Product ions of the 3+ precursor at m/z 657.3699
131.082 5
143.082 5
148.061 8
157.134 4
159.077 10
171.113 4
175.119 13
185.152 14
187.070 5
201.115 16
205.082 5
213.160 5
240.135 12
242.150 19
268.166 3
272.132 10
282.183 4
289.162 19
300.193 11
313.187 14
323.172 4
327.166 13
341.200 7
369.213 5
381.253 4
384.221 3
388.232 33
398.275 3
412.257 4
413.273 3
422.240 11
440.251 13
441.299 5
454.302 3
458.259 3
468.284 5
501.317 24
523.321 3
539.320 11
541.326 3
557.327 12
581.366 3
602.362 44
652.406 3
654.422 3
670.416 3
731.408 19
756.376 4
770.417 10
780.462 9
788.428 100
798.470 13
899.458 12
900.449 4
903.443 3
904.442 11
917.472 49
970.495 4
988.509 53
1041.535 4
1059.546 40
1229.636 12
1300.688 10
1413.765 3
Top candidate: ASVSLVIAGLAAEGETIVNR
Estimated confidence: firm, 99%
PTMs: none | Elemental formula: C85H148N24O29 | Cleavages seen: 16 of 19 | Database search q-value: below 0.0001 | Organism: Brucella abortus
Annotation: [(131.082, "a2"), (143.082, "internal AA"), (159.077, "b2"), (171.113, "internal GL"), (175.119, "y1"), (187.070, "internal EG"), (213.160, "internal LV"), (240.135, "b3-H2O"), (242.150, "internal IAG"), (272.132, "y2-NH3"), (282.183, "internal VSL-H2O"), (289.162, "y2"), (300.193, "internal VSL"), (313.187, "internal AGLA"), (327.166, "b4-H2O"), (388.232, "y3"), (440.251, "b5-H2O"), (458.259, "b5"), (501.317, "y4"), (539.320, "b6-H2O"), (557.327, "b6"), (602.362, "y5"), (652.406, "b7-H2O"), (670.416, "b7"), (731.408, "y6"), (770.417, "y7-H2O"), (780.462, "b9-H2O"), (788.428, "y7"), (798.470, "b9"), (899.458, "y8-H2O"), (900.449, "y8-NH3"), (917.472, "y8"), (970.495, "y9-H2O"), (988.509, "y9"), (1041.535, "y10-H2O"), (1059.546, "y10"), (1229.636, "y12"), (1300.688, "y13"), (1413.765, "y14")]

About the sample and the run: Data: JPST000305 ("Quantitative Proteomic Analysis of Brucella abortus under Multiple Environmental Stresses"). The sample was prepared from Brucella abortus. Recorded for this sample: strain: 104-M; material: cells. Digestion enzyme: trypsin. Analysis was carried out on Q Exactive.